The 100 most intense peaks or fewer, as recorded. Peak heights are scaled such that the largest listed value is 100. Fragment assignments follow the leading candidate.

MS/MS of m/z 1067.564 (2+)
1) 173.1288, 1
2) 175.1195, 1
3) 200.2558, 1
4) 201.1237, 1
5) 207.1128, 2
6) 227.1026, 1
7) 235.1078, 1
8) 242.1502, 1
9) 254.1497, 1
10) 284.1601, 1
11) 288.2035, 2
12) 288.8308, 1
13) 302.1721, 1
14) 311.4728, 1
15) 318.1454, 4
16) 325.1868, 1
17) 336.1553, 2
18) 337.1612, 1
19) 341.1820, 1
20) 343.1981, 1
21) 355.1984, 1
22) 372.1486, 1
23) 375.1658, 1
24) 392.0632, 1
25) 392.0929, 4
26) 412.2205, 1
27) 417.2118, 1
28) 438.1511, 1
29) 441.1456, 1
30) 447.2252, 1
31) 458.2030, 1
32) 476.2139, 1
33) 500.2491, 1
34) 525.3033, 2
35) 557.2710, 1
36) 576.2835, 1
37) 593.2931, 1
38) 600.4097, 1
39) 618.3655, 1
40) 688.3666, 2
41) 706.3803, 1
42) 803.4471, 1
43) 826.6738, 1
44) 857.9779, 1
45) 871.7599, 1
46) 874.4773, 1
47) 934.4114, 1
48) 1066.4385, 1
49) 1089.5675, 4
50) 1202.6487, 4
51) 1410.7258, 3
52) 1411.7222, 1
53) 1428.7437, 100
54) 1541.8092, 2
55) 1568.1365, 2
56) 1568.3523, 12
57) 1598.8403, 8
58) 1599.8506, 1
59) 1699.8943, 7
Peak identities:
y1	175.12
y2	288.20
y6	803.45
y7	874.48
y9	1089.57
y10	1202.65
y12	1428.74
y13	1541.81
y14	1598.84
y15	1699.89
b2	235.11
b3	336.16
b6	593.29
b7	706.38
y12-18	1410.73
b3-18	318.15
b4-18	417.21
b7-18	688.37
a2	207.11
internal TV-28	173.13
internal TV	201.12
internal PE	227.10
internal TVT-18	284.16
internal TVT	302.17
b3 isotope	337.16
y12-18 isotope	1411.72
y14 isotope	1599.85
Top candidate: AYTVTGIPEINTAWLSEIR
Match probability: 99%
Calculated monoisotopic mass: 2133.1106 Da | Explained intensity: 77% | Residues the ladder does not order: A1-Y2, P8-E9, N11-T12, W14-E17

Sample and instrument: Species: Schistosoma mansoni. Sample details: material: esophageal fragment; time: adult, 45 days after mouse infection. Enzymatic digestion was performed using trypsin.